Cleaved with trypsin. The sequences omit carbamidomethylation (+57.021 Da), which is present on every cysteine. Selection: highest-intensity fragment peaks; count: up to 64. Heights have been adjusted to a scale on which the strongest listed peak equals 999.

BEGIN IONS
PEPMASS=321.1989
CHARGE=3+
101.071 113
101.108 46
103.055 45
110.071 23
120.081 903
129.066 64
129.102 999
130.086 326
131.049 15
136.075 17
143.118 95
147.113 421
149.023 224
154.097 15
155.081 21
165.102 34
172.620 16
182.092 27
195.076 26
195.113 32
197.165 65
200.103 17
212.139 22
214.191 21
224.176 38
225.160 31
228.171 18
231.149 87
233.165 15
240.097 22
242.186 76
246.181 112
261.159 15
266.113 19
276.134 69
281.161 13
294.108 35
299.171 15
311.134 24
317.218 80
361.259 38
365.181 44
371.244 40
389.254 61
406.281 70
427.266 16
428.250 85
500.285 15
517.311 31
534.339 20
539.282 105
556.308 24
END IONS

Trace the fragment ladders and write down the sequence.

Precursor (3+) at m/z 321.1989: neutral mass 960.575 Da.

Stepping through the y ions from the C-terminus, beginning from water plus a proton (19.018):
y1 147.113: +128.095 = K
y2 246.181: +99.068 = V
y3 317.218: +71.037 = A
The gap from the last y ion to the whole peptide (MH+) is 644.36, which corresponds to a gap, not read here

b series | from N-terminus | start H+ (1.007):
b2 242.186: +241.179 = a gap that fits K + L/I (order open)
b3 389.254: +147.068 = F
b4 517.311: +128.057 = Q

The complement of y 317.218 lies 128.06 from b 517.311: Q

These steps get as far as [gap 241.179]FQQAVK, leaving the gaps open.

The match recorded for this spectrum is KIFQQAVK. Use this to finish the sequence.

Gap 241.179 -> KI (241.179)
The whole peptide comes to 960.576 Da, against 960.575 measured.

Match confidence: near certain, 99%
Assignments: 147.113 y1, 246.181 y2, 317.218 y3, 242.186 b2, 389.254 b3, 517.311 b4, 129.102 y1-18, 130.086 y1-17, 228.171 y2-18, 427.266 y4-18, 428.250 y4-17, 556.308 y5-17, 224.176 b2-18, 225.160 b2-17, 371.244 b3-18, 500.285 b4-17, 101.108 a1, 214.191 a2, 361.259 a3, 200.103 int(QA), 233.165 int(IF-28), 261.159 int(IF), 276.134 int(FQ), 299.171 int(QAV), 101.071 immonium Q, 120.081 immonium F